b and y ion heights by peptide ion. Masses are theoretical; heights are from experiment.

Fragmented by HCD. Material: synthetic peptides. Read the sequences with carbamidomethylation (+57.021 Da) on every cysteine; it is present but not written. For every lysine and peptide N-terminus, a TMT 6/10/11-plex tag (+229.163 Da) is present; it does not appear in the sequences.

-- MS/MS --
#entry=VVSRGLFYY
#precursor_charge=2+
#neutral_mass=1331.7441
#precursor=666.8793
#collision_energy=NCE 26
Mz 182.081 | intensity 7 | id y1
Mz 329.239 | intensity 23 | id b1
Mz 336.224 | intensity 15 | id b4²⁺
Mz 345.145 | intensity 21 | id y2
Mz 364.734 | intensity 3 | id b5²⁺
Mz 421.276 | intensity 6 | id b6²⁺
Mz 428.307 | intensity 5 | id b2
Mz 492.213 | intensity 4 | id y3
Mz 494.811 | intensity 25 | id b7²⁺
Mz 515.339 | intensity 3 | id b3
Mz 576.342 | intensity 100 | id b8²⁺
Mz 671.440 | intensity 6 | id b4
Mz 841.546 | intensity 5 | id b6
Mz 905.452 | intensity 11 | id y7
Mz 988.614 | intensity 10 | id b7
Mz 1004.520 | intensity 42 | id y8
Mz 1151.677 | intensity 4 | id b8

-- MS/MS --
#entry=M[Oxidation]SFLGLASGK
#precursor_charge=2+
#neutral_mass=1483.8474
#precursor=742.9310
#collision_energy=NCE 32
Mz 376.276 | intensity 25 | id y1
Mz 377.206 | intensity 29 | id b1
Mz 433.297 | intensity 37 | id y2
Mz 464.238 | intensity 11 | id b2
Mz 520.329 | intensity 63 | id y3
Mz 591.366 | intensity 70 | id y4
Mz 611.306 | intensity 22 | id b3
Mz 704.450 | intensity 22 | id y5
Mz 724.390 | intensity 24 | id b4
Mz 761.472 | intensity 100 | id y6
Mz 781.412 | intensity 13 | id b5
Mz 874.556 | intensity 45 | id y7
Mz 894.496 | intensity 14 | id b6
Mz 965.533 | intensity 12 | id b7
Mz 1021.624 | intensity 37 | id y8
Mz 1052.565 | intensity 4 | id b8
Mz 1108.656 | intensity 46 | id y9

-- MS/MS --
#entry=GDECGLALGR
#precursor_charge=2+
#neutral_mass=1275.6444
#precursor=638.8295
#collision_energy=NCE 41
Mz 175.119 | intensity 64 | id y1
Mz 232.140 | intensity 13 | id y2
Mz 287.192 | intensity 10 | id b1
Mz 345.224 | intensity 11 | id y3
Mz 402.219 | intensity 38 | id b2
Mz 416.262 | intensity 12 | id y4
Mz 529.346 | intensity 6 | id y5
Mz 531.261 | intensity 16 | id b3
Mz 586.367 | intensity 14 | id y6
Mz 691.292 | intensity 15 | id b4
Mz 746.398 | intensity 28 | id y7
Mz 748.313 | intensity 100 | id b5
Mz 861.397 | intensity 62 | id b6
Mz 875.440 | intensity 60 | id y8
Mz 932.435 | intensity 58 | id b7
Mz 990.467 | intensity 9 | id y9
Mz 1045.519 | intensity 7 | id b8
Mz 1102.540 | intensity 16 | id b9

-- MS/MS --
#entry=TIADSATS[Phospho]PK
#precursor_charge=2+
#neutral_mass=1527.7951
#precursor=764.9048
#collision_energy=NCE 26
Mz 331.218 | intensity 10 | id b1
Mz 376.276 | intensity 8 | id y1
Mz 444.302 | intensity 10 | id b2
Mz 473.328 | intensity 100 | id y2
Mz 515.339 | intensity 7 | id b3
Mz 630.366 | intensity 29 | id b4
Mz 640.327 | intensity 1 | id y3
Mz 717.398 | intensity 6 | id b5
Mz 741.375 | intensity 2 | id y4
Mz 788.435 | intensity 8 | id b6
Mz 889.483 | intensity 2 | id b7
Mz 899.444 | intensity 4 | id y6
Mz 1085.508 | intensity 1 | id y8

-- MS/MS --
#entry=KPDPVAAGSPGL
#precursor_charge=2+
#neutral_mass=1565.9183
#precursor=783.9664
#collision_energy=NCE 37
Mz 189.123 | intensity 6 | id y2
Mz 286.176 | intensity 100 | id y3
Mz 373.208 | intensity 8 | id y4
Mz 533.837 | intensity 23 | id b6²⁺
Mz 569.355 | intensity 12 | id b7²⁺
Mz 587.428 | intensity 33 | id b1
Mz 597.866 | intensity 15 | id b8²⁺
Mz 641.382 | intensity 8 | id b9²⁺
Mz 799.508 | intensity 27 | id b3
Mz 995.629 | intensity 3 | id b5
Mz 1066.666 | intensity 3 | id b6
Mz 1137.703 | intensity 2 | id b7
Mz 1194.725 | intensity 3 | id b8
Mz 1281.757 | intensity 3 | id b9

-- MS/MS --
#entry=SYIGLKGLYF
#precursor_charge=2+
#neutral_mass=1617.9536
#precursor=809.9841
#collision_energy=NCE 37
Mz 166.086 | intensity 2 | id y1
Mz 317.202 | intensity 82 | id b1
Mz 329.150 | intensity 7 | id y2
Mz 480.266 | intensity 100 | id b2
Mz 560.860 | intensity 55 | id b6²⁺
Mz 589.371 | intensity 84 | id b7²⁺
Mz 593.350 | intensity 60 | id b3
Mz 645.913 | intensity 86 | id b8²⁺
Mz 650.371 | intensity 54 | id b4
Mz 727.445 | intensity 34 | id b9²⁺
Mz 763.455 | intensity 34 | id b5
Mz 856.513 | intensity 28 | id y5
Mz 969.597 | intensity 8 | id y6
Mz 1026.619 | intensity 37 | id y7
Mz 1120.713 | intensity 2 | id b6
Mz 1139.703 | intensity 14 | id y8
Mz 1177.734 | intensity 2 | id b7
Mz 1302.766 | intensity 9 | id y9

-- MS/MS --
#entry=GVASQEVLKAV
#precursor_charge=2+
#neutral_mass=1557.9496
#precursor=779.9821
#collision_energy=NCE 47
Mz 287.192 | intensity 97 | id b1
Mz 386.260 | intensity 88 | id b2
Mz 457.297 | intensity 63 | id b3
Mz 544.329 | intensity 43 | id b4
Mz 546.381 | intensity 23 | id y3
Mz 659.465 | intensity 17 | id y4
Mz 672.388 | intensity 48 | id b5
Mz 758.534 | intensity 5 | id y5
Mz 801.430 | intensity 100 | id b6
Mz 887.576 | intensity 3 | id y6
Mz 900.499 | intensity 32 | id b7
Mz 1013.583 | intensity 10 | id b8

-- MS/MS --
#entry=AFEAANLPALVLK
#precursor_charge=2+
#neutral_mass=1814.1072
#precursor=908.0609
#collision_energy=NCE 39
Mz 301.207 | intensity 48 | id b1
Mz 376.276 | intensity 66 | id y1
Mz 448.276 | intensity 28 | id b2
Mz 489.360 | intensity 58 | id y2
Mz 577.318 | intensity 62 | id b3
Mz 588.428 | intensity 28 | id y3
Mz 648.355 | intensity 48 | id b4
Mz 701.512 | intensity 15 | id y4
Mz 719.393 | intensity 44 | id b5
Mz 772.549 | intensity 6 | id y5
Mz 833.435 | intensity 100 | id b6
Mz 869.602 | intensity 78 | id y6
Mz 946.520 | intensity 57 | id b7
Mz 982.686 | intensity 10 | id y7
Mz 1043.572 | intensity 3 | id b8
Mz 1096.729 | intensity 6 | id y8
Mz 1114.609 | intensity 9 | id b9
Mz 1167.766 | intensity 6 | id y9
Mz 1227.693 | intensity 7 | id b10
Mz 1238.803 | intensity 5 | id y10
Mz 1326.762 | intensity 4 | id b11
Mz 1367.846 | intensity 2 | id y11
Mz 1439.846 | intensity 2 | id b12
Mz 1514.914 | intensity 3 | id y12

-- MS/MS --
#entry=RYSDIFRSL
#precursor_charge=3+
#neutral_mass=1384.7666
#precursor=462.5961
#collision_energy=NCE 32
Mz 132.102 | intensity 6 | id y1
Mz 193.639 | intensity 9 | id b1²⁺
Mz 219.134 | intensity 8 | id y2
Mz 261.655 | intensity 2 | id y4²⁺
Mz 275.171 | intensity 3 | id b2²⁺
Mz 318.197 | intensity 2 | id y5²⁺
Mz 318.687 | intensity 3 | id b3²⁺
Mz 375.235 | intensity 7 | id y3
Mz 376.200 | intensity 100 | id b4²⁺
Mz 419.227 | intensity 9 | id y7²⁺
Mz 432.742 | intensity 17 | id b5²⁺
Mz 506.277 | intensity 11 | id b6²⁺
Mz 522.303 | intensity 38 | id y4
Mz 635.388 | intensity 26 | id y5
Mz 750.414 | intensity 5 | id y6
Mz 751.394 | intensity 3 | id b4
Mz 837.446 | intensity 3 | id y7
Mz 1000.510 | intensity 1 | id y8

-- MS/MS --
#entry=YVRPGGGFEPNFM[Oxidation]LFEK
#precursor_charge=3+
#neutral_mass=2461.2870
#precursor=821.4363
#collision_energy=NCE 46
Mz 324.705 | intensity 4 | id b3²⁺
Mz 376.276 | intensity 100 | id y1
Mz 393.234 | intensity 71 | id b1
Mz 401.742 | intensity 2 | id b5²⁺
Mz 458.764 | intensity 9 | id b7²⁺
Mz 492.302 | intensity 41 | id b2
Mz 505.318 | intensity 69 | id y2
Mz 532.298 | intensity 12 | id b8²⁺
Mz 596.819 | intensity 53 | id b9²⁺
Mz 645.346 | intensity 27 | id b10²⁺
Mz 648.403 | intensity 17 | id b3
Mz 652.387 | intensity 65 | id y3
Mz 702.367 | intensity 52 | id b11²⁺
Mz 765.471 | intensity 28 | id y4
Mz 775.901 | intensity 7 | id b12²⁺
Mz 802.477 | intensity 2 | id b5
Mz 859.499 | intensity 2 | id b6
Mz 916.520 | intensity 7 | id b7
Mz 1063.589 | intensity 6 | id b8
Mz 1192.631 | intensity 21 | id b9
Mz 1403.727 | intensity 8 | id b11